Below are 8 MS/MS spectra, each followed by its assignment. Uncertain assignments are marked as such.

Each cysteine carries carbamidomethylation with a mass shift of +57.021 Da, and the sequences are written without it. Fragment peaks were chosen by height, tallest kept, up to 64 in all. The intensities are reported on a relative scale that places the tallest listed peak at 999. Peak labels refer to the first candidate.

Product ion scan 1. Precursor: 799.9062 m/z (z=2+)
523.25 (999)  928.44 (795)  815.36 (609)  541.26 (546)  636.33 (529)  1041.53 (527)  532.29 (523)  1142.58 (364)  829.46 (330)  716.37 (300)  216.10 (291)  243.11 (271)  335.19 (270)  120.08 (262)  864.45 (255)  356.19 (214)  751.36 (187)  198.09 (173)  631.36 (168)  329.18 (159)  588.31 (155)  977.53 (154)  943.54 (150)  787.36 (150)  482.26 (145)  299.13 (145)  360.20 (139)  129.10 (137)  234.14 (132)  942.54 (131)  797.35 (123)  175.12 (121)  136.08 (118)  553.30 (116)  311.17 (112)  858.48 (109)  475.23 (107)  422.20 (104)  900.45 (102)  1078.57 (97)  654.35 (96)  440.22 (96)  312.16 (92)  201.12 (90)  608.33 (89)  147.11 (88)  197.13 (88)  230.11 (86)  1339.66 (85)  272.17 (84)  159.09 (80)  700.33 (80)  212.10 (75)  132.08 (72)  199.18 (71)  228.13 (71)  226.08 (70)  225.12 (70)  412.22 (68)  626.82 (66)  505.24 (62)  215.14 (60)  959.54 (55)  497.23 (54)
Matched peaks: 147.11 is y1 +K, 234.14 is y2 +S, 335.19 is y3 +T, 482.26 is y4 +F, 553.30 is y5 +A, 700.33 is y6 +M(+15.99), 815.36 is y7 +S(+27.99), 928.44 is y8 +I, 1041.53 is y9 +L, 1142.58 is y10 +T, 329.18 is b3 +QLS, 129.10 is y1-18, 636.33 is y6-64, 751.36 is y7-64, 797.35 is y7-18, 864.45 is y8-64, 977.53 is y9-64, 1078.57 is y10-64, 626.82 is y11-18^2, 1339.66 is y12-18, 225.12 is b2-17, 311.17 is b3-18, 312.16 is b3-17, 440.22 is b4-17, 541.26 is b5-17, 654.35 is b6-17, 120.08 is imm F
Peptide call: QLSQTLIS(+27.99)M(+15.99)AFTSK (prob. 0.90)
Share of listed intensity explained: 51%

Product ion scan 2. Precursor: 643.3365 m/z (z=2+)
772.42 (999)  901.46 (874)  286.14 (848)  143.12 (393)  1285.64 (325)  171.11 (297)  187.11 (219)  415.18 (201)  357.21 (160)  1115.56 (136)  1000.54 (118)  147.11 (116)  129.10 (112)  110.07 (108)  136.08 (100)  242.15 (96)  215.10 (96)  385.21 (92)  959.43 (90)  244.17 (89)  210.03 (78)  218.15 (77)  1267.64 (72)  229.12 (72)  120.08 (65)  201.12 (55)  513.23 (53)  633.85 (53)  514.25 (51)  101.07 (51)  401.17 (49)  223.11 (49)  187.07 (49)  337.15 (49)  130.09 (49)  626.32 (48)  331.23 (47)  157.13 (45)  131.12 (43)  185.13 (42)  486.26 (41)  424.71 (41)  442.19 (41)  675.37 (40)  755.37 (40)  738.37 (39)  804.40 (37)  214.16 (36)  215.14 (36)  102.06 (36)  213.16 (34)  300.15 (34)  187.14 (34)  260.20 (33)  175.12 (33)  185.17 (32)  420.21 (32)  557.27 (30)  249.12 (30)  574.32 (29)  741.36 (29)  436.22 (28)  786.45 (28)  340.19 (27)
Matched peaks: no assignments
Peptide call: unidentified

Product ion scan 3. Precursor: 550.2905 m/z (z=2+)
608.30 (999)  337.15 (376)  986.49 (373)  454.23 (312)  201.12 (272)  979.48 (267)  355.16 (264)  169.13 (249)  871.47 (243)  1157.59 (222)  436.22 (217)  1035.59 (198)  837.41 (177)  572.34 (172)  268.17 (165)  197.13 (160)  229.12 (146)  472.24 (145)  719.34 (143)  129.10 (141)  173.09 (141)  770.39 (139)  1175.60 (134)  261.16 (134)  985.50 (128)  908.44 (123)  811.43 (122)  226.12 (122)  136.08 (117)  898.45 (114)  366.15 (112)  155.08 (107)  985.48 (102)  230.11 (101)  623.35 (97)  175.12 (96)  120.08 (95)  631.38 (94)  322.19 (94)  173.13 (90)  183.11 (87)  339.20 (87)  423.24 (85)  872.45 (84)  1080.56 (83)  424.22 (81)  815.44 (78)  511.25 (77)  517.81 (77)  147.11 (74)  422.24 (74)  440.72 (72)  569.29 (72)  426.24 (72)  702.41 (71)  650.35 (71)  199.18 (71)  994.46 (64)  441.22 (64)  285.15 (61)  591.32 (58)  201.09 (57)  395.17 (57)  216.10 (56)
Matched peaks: 175.12 is y1 +R, 322.19 is y2 +F, 623.35 is y5 +SLT, 770.39 is y6 +M(+15.99), 898.45 is y7 +Q, 985.48 is y8 +S, 201.12 is b2 +IS, 440.72 is y7-18^2, 441.22 is y7-17^2, 183.11 is b2-18, 173.13 is a2, 120.08 is imm F, 986.49 is y8 13C
Peptide call: ISQM(+15.99)SLTFR picked at isotope +1 (prob. 0.90)
Share of listed intensity explained: 18%

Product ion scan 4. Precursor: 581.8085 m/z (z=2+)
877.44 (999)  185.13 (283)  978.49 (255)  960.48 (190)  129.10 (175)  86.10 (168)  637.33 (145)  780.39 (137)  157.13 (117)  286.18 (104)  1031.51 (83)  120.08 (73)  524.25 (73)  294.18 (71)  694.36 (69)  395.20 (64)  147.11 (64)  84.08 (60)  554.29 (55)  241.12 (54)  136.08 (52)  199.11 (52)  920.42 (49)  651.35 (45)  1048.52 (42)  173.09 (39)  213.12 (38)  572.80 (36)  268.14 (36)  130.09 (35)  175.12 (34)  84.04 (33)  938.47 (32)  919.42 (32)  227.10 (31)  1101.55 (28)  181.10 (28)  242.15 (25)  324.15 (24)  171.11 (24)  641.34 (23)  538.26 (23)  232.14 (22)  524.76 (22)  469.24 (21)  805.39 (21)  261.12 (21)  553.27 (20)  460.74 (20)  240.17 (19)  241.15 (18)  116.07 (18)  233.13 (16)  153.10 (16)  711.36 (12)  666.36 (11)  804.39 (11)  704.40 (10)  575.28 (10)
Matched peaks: 175.12 is y1 +R, 232.14 is y2 +G, 395.20 is y3 +Y, 524.25 is y4 +E, 637.33 is y5 +L, 780.39 is y6 +E(+14.02), 877.44 is y7 +P, 978.49 is y8 +T, 185.13 is b2 +LA, 286.18 is b3 +T, 960.48 is y8-18, 1031.51 is y9-18, 157.13 is a2, 572.80 is parent-18^2, 171.11 is internal TP-28, 173.09 is internal AT, 181.10 is internal TP-18, 199.11 is internal TP, 213.12 is internal PE(+14.02)-28, 241.12 is internal PE(+14.02), 84.04 is imm E-18, 86.10 is imm L/I, 136.08 is imm Y
Peptide call: LATPE(+14.02)LEYGR (prob. 0.75) or LATPELE(+14.02)YGR (prob. 0.15)

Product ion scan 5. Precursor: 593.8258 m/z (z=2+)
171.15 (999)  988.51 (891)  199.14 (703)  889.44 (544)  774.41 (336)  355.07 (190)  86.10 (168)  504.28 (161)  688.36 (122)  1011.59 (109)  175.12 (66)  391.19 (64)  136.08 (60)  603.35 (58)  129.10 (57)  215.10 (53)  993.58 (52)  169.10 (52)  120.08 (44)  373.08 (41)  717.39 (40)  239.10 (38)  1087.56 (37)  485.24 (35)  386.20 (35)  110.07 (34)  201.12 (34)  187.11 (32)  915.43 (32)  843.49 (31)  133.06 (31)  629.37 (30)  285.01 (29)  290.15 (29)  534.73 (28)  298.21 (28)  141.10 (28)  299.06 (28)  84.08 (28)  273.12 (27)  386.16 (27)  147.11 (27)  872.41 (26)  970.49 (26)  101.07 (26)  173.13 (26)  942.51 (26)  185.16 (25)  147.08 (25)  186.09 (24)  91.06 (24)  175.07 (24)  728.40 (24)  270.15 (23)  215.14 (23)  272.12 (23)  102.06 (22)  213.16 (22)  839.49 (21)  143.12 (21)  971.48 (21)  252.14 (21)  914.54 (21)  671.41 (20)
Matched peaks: 175.12 is y1 +R, 290.15 is y2 +S(+27.99), 391.19 is y3 +T, 504.28 is y4 +I, 603.35 is y5 +V, 717.39 is y6 +N, 774.41 is y7 +G, 889.44 is y8 +D, 988.51 is y9 +V, 199.14 is b2 +VV, 298.21 is b3 +V, 273.12 is y2-17, 872.41 is y8-17, 970.49 is y9-18, 971.48 is y9-17, 171.15 is a2, 185.16 is internal VI-28, 187.11 is internal VD-28, 213.16 is internal VI, 215.10 is internal VD, 215.14 is internal IT, 272.12 is internal VDG, 86.10 is imm L/I
Peptide call: VVVDGNVITS(+27.99)R (prob. 0.90)
Share of listed intensity explained: 73%

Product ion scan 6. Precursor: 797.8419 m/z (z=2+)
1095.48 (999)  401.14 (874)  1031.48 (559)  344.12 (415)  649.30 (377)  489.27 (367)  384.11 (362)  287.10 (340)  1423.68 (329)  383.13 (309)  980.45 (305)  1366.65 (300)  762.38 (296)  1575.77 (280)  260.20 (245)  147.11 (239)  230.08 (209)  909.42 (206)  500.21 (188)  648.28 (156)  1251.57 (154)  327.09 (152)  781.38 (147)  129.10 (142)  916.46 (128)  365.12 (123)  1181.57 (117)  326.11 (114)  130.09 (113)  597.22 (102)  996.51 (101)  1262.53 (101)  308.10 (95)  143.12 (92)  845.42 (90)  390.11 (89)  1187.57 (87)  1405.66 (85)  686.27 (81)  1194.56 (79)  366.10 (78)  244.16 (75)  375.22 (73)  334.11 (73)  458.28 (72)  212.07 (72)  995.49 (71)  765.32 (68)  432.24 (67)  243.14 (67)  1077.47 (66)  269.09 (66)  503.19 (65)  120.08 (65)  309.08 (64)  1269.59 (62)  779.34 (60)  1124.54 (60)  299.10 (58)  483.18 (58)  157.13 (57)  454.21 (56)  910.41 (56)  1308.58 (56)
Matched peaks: 147.11 is y1 +K, 260.20 is y2 +I, 375.22 is y3 +D, 432.24 is y4 +G, 489.27 is y5 +G, 649.30 is y6 +C, 762.38 is y7 +L, 909.42 is y8 +M(+15.99), 980.45 is y9 +A, 1095.48 is y10 +D, 1194.56 is y11 +V, 1251.57 is y12 +G, 1308.58 is y13 +G, 230.08 is b2 +(+27.99)-SN, 287.10 is b3 +G, 344.12 is b4 +G, 401.14 is b5 +G, 500.21 is b6 +V, 686.27 is b8 +DA, 129.10 is y1-18, 130.09 is y1-17, 845.42 is y8-64, 916.46 is y9-64, 1031.48 is y10-64, 1077.47 is y10-18, 1187.57 is y12-64, 212.07 is b2-18, 269.09 is b3-18, 326.11 is b4-18, 327.09 is b4-17, 383.13 is b5-18, 384.11 is b5-17, 483.18 is b6-17, 597.22 is b7-18, 334.11 is internal DAM(+15.99), 390.11 is internal CGGD
Peptide call: (+27.99)-SNGGGVDAM(+15.99)LCGGDIK (prob. 0.45) or S(+27.99)NGGGVDAM(+15.99)LCGGDIK (prob. 0.40) or other (prob. 0.15)

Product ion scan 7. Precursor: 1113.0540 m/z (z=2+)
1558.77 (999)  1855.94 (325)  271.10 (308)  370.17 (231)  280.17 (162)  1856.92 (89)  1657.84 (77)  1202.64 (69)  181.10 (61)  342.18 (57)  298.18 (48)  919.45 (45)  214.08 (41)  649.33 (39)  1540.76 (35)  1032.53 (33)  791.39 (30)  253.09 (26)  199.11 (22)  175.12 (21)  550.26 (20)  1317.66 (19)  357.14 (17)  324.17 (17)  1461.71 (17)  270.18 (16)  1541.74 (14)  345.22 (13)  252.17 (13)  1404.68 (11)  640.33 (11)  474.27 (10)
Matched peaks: 175.12 is y1 +R, 345.22 is y3 +AV, 474.27 is y4 +E, 791.39 is y7 +STE, 919.45 is y8 +Q, 1032.53 is y9 +L, 1202.64 is y11 +GL, 1317.66 is y12 +D, 1461.71 is y14 +GS, 1558.77 is y15 +P, 1657.84 is y16 +V, 1855.94 is y18 +PT, 214.08 is b2 +(+27.99)-NA, 271.10 is b3 +G, 370.17 is b4 +V, 1540.76 is y15-18, 1541.74 is y15-17, 253.09 is b3-18, 550.26 is b6-18, 649.33 is b7-18, 342.18 is a4, 181.10 is internal PT-18, 199.11 is internal PT, 280.17 is internal VPT-18, 298.18 is internal VPT, 357.14 is internal PGSD
Peptide call: (+27.99)-NAGVPTVPGSDGLLQSTEEAVR (prob. 0.85) or other (prob. 0.15)
Share of listed intensity explained: 95%

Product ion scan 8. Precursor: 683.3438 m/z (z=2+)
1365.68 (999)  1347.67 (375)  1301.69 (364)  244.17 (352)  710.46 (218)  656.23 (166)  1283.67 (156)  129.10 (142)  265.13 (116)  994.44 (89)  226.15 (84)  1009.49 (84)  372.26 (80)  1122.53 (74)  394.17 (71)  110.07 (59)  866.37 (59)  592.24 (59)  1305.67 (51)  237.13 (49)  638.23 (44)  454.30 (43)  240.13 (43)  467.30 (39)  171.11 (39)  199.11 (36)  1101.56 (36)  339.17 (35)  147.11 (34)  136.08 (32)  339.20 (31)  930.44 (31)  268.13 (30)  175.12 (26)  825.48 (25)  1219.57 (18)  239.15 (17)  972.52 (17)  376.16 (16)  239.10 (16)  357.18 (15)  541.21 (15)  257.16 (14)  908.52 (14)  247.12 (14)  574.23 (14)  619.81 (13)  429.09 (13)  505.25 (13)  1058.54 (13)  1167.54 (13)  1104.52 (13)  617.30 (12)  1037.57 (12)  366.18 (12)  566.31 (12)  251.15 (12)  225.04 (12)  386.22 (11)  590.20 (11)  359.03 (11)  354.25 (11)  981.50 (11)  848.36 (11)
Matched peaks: 147.11 is y1 +K, 244.17 is y2 +P, 372.26 is y3 +K, 710.46 is y6 +PLQ, 825.48 is y7 +D, 972.52 is y8 +M(+15.99), 1101.56 is y9 +E, 619.81 is y10^2 +H, 265.13 is b2 +(+27.99)-VH, 394.17 is b3 +E, 541.21 is b4 +M(+15.99), 656.23 is b5 +D, 866.37 is b7 +PL, 994.44 is b8 +Q, 1122.53 is b9 +K, 1219.57 is b10 +P, 129.10 is y1-18, 226.15 is y2-18, 354.25 is y3-18, 908.52 is y8-64, 1037.57 is y9-64, 247.12 is b2-18, 376.16 is b3-18, 592.24 is b5-64, 638.23 is b5-18, 848.36 is b7-18, 930.44 is b8-64, 1104.52 is b9-18, 237.13 is a2, 366.18 is a3, 1365.68 is parent, 339.20 is internal PLQ, 467.30 is internal PLQK, 110.07 is imm H
Peptide call: (+27.99)-VHEM(+15.99)DPLQKPK (prob. 0.90)
Share of listed intensity explained: 66%

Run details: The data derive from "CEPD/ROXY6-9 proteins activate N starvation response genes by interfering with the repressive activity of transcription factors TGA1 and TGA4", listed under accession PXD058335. Biological source: Arabidopsis thaliana. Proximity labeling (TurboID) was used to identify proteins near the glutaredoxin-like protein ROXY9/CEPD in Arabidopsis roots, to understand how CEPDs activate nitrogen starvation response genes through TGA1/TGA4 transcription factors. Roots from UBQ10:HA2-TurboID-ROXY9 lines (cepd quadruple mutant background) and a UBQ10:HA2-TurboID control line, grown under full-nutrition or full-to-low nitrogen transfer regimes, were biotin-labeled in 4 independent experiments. The digest was prepared with trypsin. The instrument in this experiment was Q Exactive HF. Processing: isotope clusters collapsed and converted to charge 1; other peaks left as measured.